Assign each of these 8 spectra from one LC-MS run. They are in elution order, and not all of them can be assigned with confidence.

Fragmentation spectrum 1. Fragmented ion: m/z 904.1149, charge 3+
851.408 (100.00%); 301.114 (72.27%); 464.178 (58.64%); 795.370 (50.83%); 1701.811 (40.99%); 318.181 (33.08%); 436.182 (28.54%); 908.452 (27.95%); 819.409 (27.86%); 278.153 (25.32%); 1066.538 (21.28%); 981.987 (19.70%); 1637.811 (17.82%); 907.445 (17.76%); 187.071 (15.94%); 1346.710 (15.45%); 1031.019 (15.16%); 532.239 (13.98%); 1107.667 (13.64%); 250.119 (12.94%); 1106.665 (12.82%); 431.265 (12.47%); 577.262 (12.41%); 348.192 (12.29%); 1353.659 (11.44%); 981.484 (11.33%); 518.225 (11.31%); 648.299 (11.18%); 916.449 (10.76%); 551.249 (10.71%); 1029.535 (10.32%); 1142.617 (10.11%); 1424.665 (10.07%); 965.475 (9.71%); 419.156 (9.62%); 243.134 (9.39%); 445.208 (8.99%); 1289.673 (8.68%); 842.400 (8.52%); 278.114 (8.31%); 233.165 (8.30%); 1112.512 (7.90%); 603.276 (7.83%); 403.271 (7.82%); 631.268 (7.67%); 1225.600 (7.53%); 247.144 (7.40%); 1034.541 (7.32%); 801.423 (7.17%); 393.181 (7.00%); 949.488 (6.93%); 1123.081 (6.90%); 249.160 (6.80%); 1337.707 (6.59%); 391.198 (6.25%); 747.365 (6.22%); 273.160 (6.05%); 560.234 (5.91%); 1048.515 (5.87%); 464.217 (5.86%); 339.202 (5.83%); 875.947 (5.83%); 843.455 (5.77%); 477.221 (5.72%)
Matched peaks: 278.153 (y2); 393.181 (y3); 464.217 (y4); 551.249 (y5); 795.370 (y7); 908.452 (y8); 965.475 (y9); 1112.512 (y10); 1225.600 (y11); 1353.659 (y13); 1701.811 (y17); 851.408 (y17^2); 981.484 (y19^2); 1031.019 (y20^2); 1066.538 (y21^2); 187.071 (b2); 301.114 (b3); 464.178 (b4); 577.262 (b5); 648.299 (b6); 747.365 (b7); 1048.515 (y10-CH4SO); 1637.811 (y17-CH4SO); 819.409 (y17-CH4SO^2); 842.400 (y17-H2O^2); 949.488 (y19-CH4SO^2); 1034.541 (y21-CH4SO^2); 560.234 (b5-NH3); 631.268 (b6-NH3); 436.182 (a4); 247.144 (int(VF)); 250.119 (int(NY-CO)); 278.114 (int(NY)); 318.181 (int(AVF)); 348.192 (int(YIA)); 391.198 (int(NYI)); 431.265 (int(IAVF)); 477.221 (int(PGGHGA)); 518.225 (int(PFSAD)); 981.987 (y19^2 13C)
Top candidate: DANYIAVFIPGGHGALM(ox)GLPFSADMK picked at isotope +2 [confident, 99%]
Bond coverage: 17 of 25
Protein: Protein deglycase HchA (hchA, Q0K1I7)
Location: 145-170
Organism: Cupriavidus necator
Observed mass: 2709.323 Da (M+2 peak)
Residues whose order the peaks leave open: D1-A2, F8-I9, P10-H13, G14-A15, P20-F21, M25-K26

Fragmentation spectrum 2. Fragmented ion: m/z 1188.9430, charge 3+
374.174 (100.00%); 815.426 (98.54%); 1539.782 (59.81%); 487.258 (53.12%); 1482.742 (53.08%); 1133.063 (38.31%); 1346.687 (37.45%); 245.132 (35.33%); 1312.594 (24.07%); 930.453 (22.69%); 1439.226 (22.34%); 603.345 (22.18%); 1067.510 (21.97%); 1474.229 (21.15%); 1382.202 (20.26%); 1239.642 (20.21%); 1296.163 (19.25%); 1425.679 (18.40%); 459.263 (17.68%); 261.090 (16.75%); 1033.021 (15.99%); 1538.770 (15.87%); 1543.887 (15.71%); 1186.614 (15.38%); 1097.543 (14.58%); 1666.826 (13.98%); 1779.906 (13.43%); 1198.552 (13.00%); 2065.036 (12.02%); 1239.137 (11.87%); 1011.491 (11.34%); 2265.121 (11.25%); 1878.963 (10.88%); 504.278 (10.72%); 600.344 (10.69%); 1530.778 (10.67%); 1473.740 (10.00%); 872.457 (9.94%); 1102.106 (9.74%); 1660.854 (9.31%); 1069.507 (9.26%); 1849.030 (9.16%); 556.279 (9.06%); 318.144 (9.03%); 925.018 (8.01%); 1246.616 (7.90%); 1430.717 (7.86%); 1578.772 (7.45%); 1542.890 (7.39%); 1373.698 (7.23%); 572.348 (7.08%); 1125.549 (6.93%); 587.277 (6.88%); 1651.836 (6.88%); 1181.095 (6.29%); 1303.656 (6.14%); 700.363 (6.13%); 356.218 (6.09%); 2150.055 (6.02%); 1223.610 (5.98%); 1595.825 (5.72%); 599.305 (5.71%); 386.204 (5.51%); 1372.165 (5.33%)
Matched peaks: 504.278 (y4); 603.345 (y5); 815.426 (y7); 930.453 (y8); 1067.510 (y9); 1198.552 (y10); 1312.594 (y11); 1425.679 (y12); 1538.770 (y13); 1666.826 (y14); 1779.906 (y15); 1878.963 (y16); 2065.036 (y18); 1033.021 (y18^2); 1097.543 (y19^2); 2265.121 (y20); 1133.063 (y20^2); 1239.137 (y22^2); 1296.163 (y23^2); 1346.687 (y24^2); 1382.202 (y25^2); 1439.226 (y26^2); 1482.742 (y27^2); 1595.825 (y29^2); 245.132 (b2); 374.174 (b3); 487.258 (b4); 600.344 (b5); 872.457 (b8); 1186.614 (b11); 1530.778 (b28^2); 386.204 (y3-NH3); 700.363 (y6-H2O); 1181.095 (y21-NH3^2); 1373.698 (y25-NH3^2); 1430.717 (y26-NH3^2); 1473.740 (y27-H2O^2); 1474.229 (y27-NH3^2); 1651.836 (y30-NH3^2); 1539.782 (b15-NH3); 459.263 (a4); 572.348 (a5); 261.090 (int(ME)); 356.218 (int(EIL)); 1239.642 (y22^2 13C)
Top candidate: IMEILSNATNVIAEGEVLQLLNMHDPDVTVER picked at isotope +1 [confident, 99%]
Bond coverage: 25 of 31
Observed mass: 3563.807 Da (M+1 peak)
Residues whose order the peaks leave open: I1-M2, G15-E16, P26-D27, T29-R32

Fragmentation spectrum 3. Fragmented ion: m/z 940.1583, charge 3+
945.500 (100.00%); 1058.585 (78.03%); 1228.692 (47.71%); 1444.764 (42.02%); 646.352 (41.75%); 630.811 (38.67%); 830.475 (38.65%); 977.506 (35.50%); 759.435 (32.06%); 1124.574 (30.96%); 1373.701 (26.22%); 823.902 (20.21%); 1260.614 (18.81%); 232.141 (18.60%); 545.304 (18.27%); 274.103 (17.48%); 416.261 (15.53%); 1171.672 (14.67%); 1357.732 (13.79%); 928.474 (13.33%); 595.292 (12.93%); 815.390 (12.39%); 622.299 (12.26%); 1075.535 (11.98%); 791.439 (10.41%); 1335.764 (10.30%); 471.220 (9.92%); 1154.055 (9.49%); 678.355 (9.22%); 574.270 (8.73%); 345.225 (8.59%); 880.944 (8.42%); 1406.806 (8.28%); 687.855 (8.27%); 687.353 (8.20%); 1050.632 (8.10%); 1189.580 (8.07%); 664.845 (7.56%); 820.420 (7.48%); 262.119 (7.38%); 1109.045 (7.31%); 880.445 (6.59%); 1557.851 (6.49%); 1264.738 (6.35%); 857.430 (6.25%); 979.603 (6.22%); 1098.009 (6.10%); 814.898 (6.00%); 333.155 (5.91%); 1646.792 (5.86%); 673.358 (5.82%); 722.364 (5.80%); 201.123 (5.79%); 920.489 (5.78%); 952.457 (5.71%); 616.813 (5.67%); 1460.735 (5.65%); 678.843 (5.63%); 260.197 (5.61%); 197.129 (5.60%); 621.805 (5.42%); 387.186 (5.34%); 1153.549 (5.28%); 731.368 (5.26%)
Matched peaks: 232.141 (y2); 345.225 (y3); 416.261 (y4); 545.304 (y5); 646.352 (y6); 759.435 (y7); 830.475 (y8); 945.500 (y9); 1058.585 (y10); 1171.672 (y11); 1228.692 (y12); 1357.732 (y13); 1444.764 (y14); 1557.851 (y15); 857.430 (b7); 928.474 (b8); 1075.535 (b9); 1189.580 (b10); 595.292 (b10^2); 1260.614 (b11); 630.811 (b11^2); 1373.701 (b12); 687.353 (b12^2); 1460.735 (b13); 1646.792 (b15); 823.902 (b15^2); 880.445 (b16^2); 197.129 (b2-H2O); 621.805 (b11-H2O^2); 622.299 (b11-NH3^2); 678.355 (b12-H2O^2); 678.843 (b12-NH3^2); 814.898 (b15-H2O^2); 815.390 (b15-NH3^2); 201.123 (int(LS)); 262.119 (int(FN)); 274.103 (int(SEG)); 333.155 (int(AFN)); 387.186 (int(LSEG)); 687.855 (b12^2 13C); 880.944 (b16^2 13C)
Top candidate: LTM(ox)NRPQAFNALSEGLLDALTEALGR picked at isotope +1 [confident, 99%]
Bond coverage: 18 of 25
Protein: Enoyl-CoA hydratase domain-containing protein 3, mitochondrial (H16_A0810, Q0KDG4)
Location: 27-52
Organism: Cupriavidus necator
Observed mass: 2817.453 Da (M+1 peak)
Residues whose order the peaks leave open: L1-Q7, G25-R26

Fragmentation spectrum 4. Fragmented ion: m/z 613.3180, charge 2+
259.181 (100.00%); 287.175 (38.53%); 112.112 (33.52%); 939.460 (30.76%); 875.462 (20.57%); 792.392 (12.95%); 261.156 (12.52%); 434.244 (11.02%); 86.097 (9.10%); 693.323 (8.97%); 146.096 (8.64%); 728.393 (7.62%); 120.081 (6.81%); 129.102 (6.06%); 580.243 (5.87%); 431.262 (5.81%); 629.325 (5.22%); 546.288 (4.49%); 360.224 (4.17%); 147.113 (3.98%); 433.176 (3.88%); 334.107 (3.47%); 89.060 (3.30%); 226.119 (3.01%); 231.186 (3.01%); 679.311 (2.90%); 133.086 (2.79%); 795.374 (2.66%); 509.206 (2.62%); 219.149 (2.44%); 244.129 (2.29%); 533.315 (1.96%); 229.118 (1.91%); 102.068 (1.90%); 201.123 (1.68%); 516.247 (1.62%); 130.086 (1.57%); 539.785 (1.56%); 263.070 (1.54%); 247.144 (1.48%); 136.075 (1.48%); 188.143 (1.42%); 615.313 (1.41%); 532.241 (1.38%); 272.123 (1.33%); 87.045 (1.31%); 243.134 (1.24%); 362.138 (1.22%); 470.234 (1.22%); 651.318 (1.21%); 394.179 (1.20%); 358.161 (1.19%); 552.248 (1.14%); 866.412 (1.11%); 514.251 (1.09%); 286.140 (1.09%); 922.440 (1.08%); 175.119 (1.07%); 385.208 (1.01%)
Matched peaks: 147.113 (y1); 261.156 (y2); 360.224 (y3); 431.262 (y4); 546.288 (y5); 693.323 (y6); 792.392 (y7); 939.460 (y8); 470.234 (y8^2); 287.175 (b2); 434.244 (b3); 533.315 (b4); 795.374 (b6); 866.412 (b7); 129.102 (y1-H2O); 130.086 (y1-NH3); 244.129 (y2-NH3); 629.325 (y6-CH4SO); 728.393 (y7-CH4SO); 875.462 (y8-CH4SO); 922.440 (y8-NH3); 146.096 (a1); 259.181 (a2); 219.149 (int(FV-CO)); 247.144 (int(FV)); 263.070 (int(M(ox)D)); 286.140 (int(DAV)); 334.107 (int(M(ox)DA)); 362.138 (int(VM(ox)D)); 394.179 (int(FVM(ox))); 433.176 (int(VM(ox)DA)); 509.206 (int(FVM(ox)D)); 86.097 (immonium L/I); 120.081 (immonium F)
Top candidate: (+26)-FLFVM(ox)DAVNK [possible, 50%]
Observed mass: 1224.621 Da

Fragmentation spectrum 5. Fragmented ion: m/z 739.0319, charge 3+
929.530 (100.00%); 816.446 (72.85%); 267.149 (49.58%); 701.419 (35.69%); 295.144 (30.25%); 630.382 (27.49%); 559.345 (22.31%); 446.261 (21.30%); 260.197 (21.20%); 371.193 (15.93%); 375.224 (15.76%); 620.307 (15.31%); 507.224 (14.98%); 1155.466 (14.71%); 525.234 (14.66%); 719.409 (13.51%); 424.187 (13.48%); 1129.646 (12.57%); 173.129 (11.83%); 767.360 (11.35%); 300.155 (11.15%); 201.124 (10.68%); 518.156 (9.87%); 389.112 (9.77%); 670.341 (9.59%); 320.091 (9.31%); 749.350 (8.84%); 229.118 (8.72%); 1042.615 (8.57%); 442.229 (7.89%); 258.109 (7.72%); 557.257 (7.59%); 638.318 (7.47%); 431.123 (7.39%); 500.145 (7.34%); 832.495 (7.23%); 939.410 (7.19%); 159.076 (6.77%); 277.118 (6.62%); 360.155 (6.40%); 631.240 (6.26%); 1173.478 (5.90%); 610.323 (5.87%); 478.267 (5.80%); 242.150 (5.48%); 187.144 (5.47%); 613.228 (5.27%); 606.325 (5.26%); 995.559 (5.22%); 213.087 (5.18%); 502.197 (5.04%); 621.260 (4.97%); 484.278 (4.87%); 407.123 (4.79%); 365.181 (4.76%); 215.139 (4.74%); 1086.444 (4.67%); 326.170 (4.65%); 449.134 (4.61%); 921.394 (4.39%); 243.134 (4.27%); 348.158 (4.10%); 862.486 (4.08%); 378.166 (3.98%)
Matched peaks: 260.197 (y2); 375.224 (y3); 446.261 (y4); 559.345 (y5); 630.382 (y6); 701.419 (y7); 816.446 (y8); 929.530 (y9); 1042.615 (y10); 1129.646 (y11); 295.144 (b2); 424.187 (b3); 525.234 (b4); 638.318 (b5); 767.360 (b6); 939.410 (b8); 1086.444 (b9); 1173.478 (b10); 507.224 (b4-H2O); 620.307 (b5-H2O); 749.350 (b6-H2O); 921.394 (b8-H2O); 1155.466 (b10-H2O); 267.149 (a2); 610.323 (a5); 173.129 (int(SI-CO)); 187.144 (int(TI-CO)); 201.124 (int(SI)); 215.139 (int(TI)); 229.118 (int(LD)); 243.134 (int(IE)); 258.109 (int(DAA)); 277.118 (int(FE)); 300.155 (int(LDA)); 320.091 (int(N(deam)GM(ox))); 348.158 (int(M(ox)SI)); 360.155 (int(FET-H2O)); 371.193 (int(LDAA)); 378.166 (int(FET)); 407.123 (int(N(deam)GM(ox)S)); 449.134 (int(EN(deam)GM(ox)))
Top candidate: FFETIEN(deam)GM(ox)SILDAALADLK [probable, 95%]
Precursor mass error: -1.2 ppm
Bond coverage: 16 of 19
Protein: Alanine--tRNA ligase (alaS, Q0K823)
Location: 363-382
Organism: Cupriavidus necator
Observed mass: 2214.074 Da
Residues whose order the peaks leave open: N7-G8, L19-K20

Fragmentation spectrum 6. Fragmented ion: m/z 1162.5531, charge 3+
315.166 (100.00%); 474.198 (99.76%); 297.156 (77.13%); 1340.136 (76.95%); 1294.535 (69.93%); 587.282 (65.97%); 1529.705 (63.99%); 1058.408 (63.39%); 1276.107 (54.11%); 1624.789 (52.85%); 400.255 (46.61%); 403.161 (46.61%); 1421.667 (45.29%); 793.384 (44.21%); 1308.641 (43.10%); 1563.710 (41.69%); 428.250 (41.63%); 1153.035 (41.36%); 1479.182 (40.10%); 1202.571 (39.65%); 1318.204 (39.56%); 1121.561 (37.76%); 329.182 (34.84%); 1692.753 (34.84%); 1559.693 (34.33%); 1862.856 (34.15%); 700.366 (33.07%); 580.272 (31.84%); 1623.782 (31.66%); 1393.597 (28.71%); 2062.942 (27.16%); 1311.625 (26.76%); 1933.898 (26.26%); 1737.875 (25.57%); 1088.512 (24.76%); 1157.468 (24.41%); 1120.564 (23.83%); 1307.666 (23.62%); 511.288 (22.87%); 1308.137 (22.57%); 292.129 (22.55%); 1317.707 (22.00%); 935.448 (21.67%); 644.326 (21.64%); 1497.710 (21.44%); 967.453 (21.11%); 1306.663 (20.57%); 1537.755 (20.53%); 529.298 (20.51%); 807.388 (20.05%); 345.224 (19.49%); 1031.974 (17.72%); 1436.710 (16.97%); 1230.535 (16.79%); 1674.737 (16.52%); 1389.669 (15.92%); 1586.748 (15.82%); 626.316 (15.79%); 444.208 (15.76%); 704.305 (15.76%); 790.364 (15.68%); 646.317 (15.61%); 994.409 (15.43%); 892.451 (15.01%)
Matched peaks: 580.272 (y4); 1058.408 (y8); 1157.468 (y9); 1294.535 (y10); 1393.597 (y11); 1563.710 (y13); 1692.753 (y14); 1862.856 (y16); 1933.898 (y17); 967.453 (y17^2); 2062.942 (y18); 1031.974 (y18^2); 1088.512 (y19^2); 1153.035 (y20^2); 1202.571 (y21^2); 1276.107 (y22^2); 1311.625 (y23^2); 1340.136 (y24^2); 1421.667 (y25^2); 1479.182 (y26^2); 1529.705 (y27^2); 315.166 (b3); 428.250 (b4); 529.298 (b5); 644.326 (b6); 807.388 (b7); 935.448 (b9); 1623.782 (b15); 994.409 (y8-CH4SO); 1230.535 (y10-CH4SO); 1674.737 (y14-H2O); 1308.137 (y24-CH4SO^2); 1389.669 (y25-CH4SO^2); 1497.710 (y27-CH4SO^2); 297.156 (b3-H2O); 511.288 (b5-H2O); 626.316 (b6-H2O); 790.364 (b7-NH3); 400.255 (a4); 292.129 (int(YGA)); 329.182 (int(TNL)); 444.208 (int(NLTD)); 1308.641 (y24-CH4SO^2 13C); 1624.789 (b15 13C)
Top candidate: VTNLTDYGAFVEIEAGIEGLVHVSEM(ox)DW(diox)TNK [probable, 85%]
Precursor mass error: +0.9 ppm
Bond coverage: 20 of 30
Protein: 30S ribosomal protein S1 (rpsA, Q0KDH6)
Location: 289-319
Organism: Cupriavidus necator
Observed mass: 3484.637 Da
Residues whose order the peaks leave open: V1-N3, G16-I17, G19-L20, S24-D27, W28-K31

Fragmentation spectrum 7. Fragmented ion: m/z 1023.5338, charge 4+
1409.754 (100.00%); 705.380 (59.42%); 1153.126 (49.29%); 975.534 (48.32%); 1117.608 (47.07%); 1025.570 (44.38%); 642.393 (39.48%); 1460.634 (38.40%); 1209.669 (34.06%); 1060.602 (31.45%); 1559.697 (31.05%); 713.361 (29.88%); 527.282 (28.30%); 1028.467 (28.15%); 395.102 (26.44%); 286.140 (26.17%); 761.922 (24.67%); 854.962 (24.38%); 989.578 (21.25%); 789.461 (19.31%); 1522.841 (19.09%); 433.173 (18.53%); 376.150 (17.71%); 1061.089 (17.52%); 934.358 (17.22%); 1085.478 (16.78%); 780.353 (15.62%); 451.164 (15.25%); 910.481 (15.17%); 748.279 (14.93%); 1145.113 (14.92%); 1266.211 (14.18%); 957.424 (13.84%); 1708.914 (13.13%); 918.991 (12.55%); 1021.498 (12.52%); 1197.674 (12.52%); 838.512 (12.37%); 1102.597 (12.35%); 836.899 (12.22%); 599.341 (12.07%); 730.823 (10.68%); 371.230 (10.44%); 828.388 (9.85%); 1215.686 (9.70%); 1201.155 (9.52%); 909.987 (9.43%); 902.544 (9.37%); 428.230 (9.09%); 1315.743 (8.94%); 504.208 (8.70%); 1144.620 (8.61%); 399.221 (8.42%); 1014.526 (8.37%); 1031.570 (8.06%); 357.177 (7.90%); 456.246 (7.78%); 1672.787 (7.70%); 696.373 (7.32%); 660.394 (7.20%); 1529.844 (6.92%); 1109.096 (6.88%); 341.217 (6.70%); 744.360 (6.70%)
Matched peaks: 642.393 (y6); 789.461 (y7); 902.544 (y8); 989.578 (y9); 1197.674 (y11); 599.341 (y11^2); 1409.754 (y13); 705.380 (y13^2); 1522.841 (y14); 761.922 (y14^2); 1708.914 (y15); 854.962 (y15^2); 918.991 (y16^2); 975.534 (y17^2); 1117.608 (y20^2); 1153.126 (y21^2); 1209.669 (y22^2); 1266.211 (y23^2); 1315.743 (y24^2); 286.140 (b3); 399.221 (b4); 456.246 (b5); 527.282 (b6); 713.361 (b7); 828.388 (b8); 957.424 (b9); 1028.467 (b10); 1460.634 (b14); 1559.697 (b15); 1672.787 (b16); 696.373 (y13-H2O^2); 909.987 (y16-H2O^2); 910.481 (y16-NH3^2); 1109.096 (y20-NH3^2); 1144.620 (y21-NH3^2); 1201.155 (y22-NH3^2); 371.230 (a4); 341.217 (int(VLQ)); 357.177 (int(ADIG)); 376.150 (int(PYD)); 428.230 (int(LQW)); 433.173 (int(GPYD)); 1145.113 (y21-NH3^2 13C)
Top candidate: VADIGAWDEAGPYDVILANAVLQWLPDHASLFPALVSR picked at isotope +1 [confident, 99%]
Bond coverage: 23 of 37
Protein: Trans-aconitate 2-methyltransferase (H16_A0107, Q0KFG2)
Location: 81-118
Organism: Cupriavidus necator
Observed mass: 4090.106 Da (M+1 peak)
Residues whose order the peaks leave open: V1-D3, G11-D14, N19-V21, P26-D27, H28-A29, P33-R38

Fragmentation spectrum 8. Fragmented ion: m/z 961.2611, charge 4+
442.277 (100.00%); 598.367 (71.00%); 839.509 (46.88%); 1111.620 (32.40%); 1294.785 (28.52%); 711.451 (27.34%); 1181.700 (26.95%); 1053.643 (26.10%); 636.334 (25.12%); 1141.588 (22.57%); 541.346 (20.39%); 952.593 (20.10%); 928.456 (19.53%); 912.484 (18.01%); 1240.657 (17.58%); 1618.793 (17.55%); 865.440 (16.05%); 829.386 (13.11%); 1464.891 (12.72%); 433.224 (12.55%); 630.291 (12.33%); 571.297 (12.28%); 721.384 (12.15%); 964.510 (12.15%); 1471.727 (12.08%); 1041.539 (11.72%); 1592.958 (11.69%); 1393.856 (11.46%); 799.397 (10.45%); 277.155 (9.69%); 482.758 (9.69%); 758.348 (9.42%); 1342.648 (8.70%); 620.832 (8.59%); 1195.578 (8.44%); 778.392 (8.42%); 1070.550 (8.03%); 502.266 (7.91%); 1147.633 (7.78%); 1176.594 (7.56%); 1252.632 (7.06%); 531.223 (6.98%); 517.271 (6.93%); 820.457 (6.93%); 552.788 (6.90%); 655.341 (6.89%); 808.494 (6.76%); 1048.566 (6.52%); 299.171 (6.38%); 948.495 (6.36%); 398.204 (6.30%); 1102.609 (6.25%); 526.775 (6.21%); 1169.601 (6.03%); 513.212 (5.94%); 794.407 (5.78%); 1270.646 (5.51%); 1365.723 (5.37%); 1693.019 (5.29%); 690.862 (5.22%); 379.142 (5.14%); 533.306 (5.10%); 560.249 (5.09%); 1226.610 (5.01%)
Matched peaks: 442.277 (y4); 541.346 (y5); 598.367 (y6); 711.451 (y7); 839.509 (y8); 952.593 (y9); 1053.643 (y10); 1181.700 (y11); 1294.785 (y12); 1393.856 (y13); 1464.891 (y14); 1592.958 (y15); 1111.620 (y22^2); 277.155 (b2); 502.266 (b4); 799.397 (b7); 912.484 (b8); 1070.550 (b10); 1141.588 (b11); 1240.657 (b12); 1471.727 (b14); 1618.793 (b15); 1102.609 (y22-H2O^2); 299.171 (int(AVQ)); 379.142 (int(C(cam)AF)); 531.223 (int(PSMGSA)); 636.334 (int(PQPEAI))
Top candidate: LYPQPEAISAAVC(cam)AFPSMGSAVQAVIQTIQLGVPVAR picked at isotope +2 [confident, 99%]
Bond coverage: 21 of 36
Protein: D-lactate dehydrogenase (cytochrome) (dld, Q0K755)
Location: 223-259
Organism: Cupriavidus necator
Observed mass: 3841.015 Da (M+2 peak)
Residues whose order the peaks leave open: L1-Y2, P3-Q4, P5-A7, S9-A10, C13-A14, P16-V22, P34-R37

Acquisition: The sample was sourced from Cupriavidus necator H16. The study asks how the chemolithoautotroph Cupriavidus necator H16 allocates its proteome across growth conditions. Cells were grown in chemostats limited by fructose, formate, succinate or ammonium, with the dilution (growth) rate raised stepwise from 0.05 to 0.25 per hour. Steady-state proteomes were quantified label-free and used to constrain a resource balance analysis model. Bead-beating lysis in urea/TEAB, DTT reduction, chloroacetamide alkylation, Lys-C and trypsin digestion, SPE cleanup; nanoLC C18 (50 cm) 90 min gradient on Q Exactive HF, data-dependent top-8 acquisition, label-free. The sample: strain: H16 (DSM 428); genome: GCA_000009285.2; material: whole cells; setting: chemostat steady state; medium: minimal medium, ammonium limitation (fructose carbon source); dilution rate: 0.25 per hour. Protease: trypsin. Note that the data were acquired on Q Exactive HF with HCD fragmentation.